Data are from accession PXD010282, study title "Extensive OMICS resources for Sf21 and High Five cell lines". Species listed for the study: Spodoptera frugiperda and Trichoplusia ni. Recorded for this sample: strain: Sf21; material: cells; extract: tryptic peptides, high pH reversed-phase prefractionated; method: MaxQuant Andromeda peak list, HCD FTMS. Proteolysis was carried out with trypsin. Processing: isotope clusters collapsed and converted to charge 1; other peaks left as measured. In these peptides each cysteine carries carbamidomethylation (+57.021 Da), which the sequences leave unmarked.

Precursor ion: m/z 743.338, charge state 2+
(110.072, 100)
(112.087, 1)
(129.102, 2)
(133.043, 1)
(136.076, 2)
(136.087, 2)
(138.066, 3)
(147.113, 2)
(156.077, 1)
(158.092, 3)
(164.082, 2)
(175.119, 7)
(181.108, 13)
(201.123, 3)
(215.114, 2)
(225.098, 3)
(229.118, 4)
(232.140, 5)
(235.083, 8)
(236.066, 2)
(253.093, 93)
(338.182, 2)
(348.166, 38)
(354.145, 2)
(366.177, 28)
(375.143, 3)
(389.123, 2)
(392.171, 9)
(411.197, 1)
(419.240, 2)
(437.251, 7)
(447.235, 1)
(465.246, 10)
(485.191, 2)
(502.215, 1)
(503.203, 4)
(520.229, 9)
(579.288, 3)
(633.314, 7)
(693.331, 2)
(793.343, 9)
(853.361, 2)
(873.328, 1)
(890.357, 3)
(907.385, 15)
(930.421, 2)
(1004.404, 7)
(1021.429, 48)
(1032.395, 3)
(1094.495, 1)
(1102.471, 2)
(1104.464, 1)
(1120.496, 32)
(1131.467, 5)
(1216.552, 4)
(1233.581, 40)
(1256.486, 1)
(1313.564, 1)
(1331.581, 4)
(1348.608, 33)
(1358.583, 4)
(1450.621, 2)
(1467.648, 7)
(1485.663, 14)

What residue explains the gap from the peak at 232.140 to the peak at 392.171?
The observed gap, 160.031, agrees with the residue mass of cysteine (C) with carbamidomethylation, 160.031.

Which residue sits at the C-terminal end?
R, that is, arginine.

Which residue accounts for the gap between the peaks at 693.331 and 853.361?
The spacing of 160.030 matches cysteine (C) with carbamidomethylation, whose residue mass is 160.031.

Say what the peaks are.
| m/z | ion |
|---|---|
| 175.12 | y1 +R |
| 232.14 | y2 +G |
| 392.17 | y3 +C |
| 520.23 | y4 +Q |
| 633.31 | y5 +I |
| 793.34 | y6 +C |
| 907.39 | y7 +N |
| 1021.43 | y8 +N |
| 1120.50 | y9 +V |
| 1233.58 | y10 +L |
| 1348.61 | y11 +D |
| 253.09 | b2 +HD |
| 366.18 | b3 +L |
| 465.25 | b4 +V |
| 579.29 | b5 +N |
| 693.33 | b6 +N |
| 853.36 | b7 +C |
| 1094.50 | b9 +IQ |
| 158.09 | y1-NH3 |
| 215.11 | y2-NH3 |
| 375.14 | y3-NH3 |
| 502.22 | y4-H2O |
| 503.20 | y4-NH3 |
| 890.36 | y7-NH3 |
| 1004.40 | y8-NH3 |
| 1216.55 | y10-NH3 |
| 1331.58 | y11-NH3 |
| 235.08 | b2-H2O |
| 348.17 | b3-H2O |
| 447.24 | b4-H2O |
| 225.10 | a2 |
| 338.18 | a3 |
| 437.25 | a4 |
| 1485.66 | precursor |
| 201.12 | internal-DL-CO |
| 229.12 | internal-DL |
| 389.12 | internal-NNC |
| 110.07 | Imm-H |
| 112.09 | Imm-R-NH3 |
| 133.04 | Imm-C(cam) |

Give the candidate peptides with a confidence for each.
- HDLVNNCIQCGR, 99%

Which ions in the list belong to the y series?
y1, y2, y3, y4, y5, y6, y7, y8, y9, y10 and y11.

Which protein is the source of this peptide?
Activating signal cointegrator 1 (LOC118266361, A0A9R0EWS9, Spodoptera frugiperda), residues 139 to 150 (other genes whose proteins hold it: 2).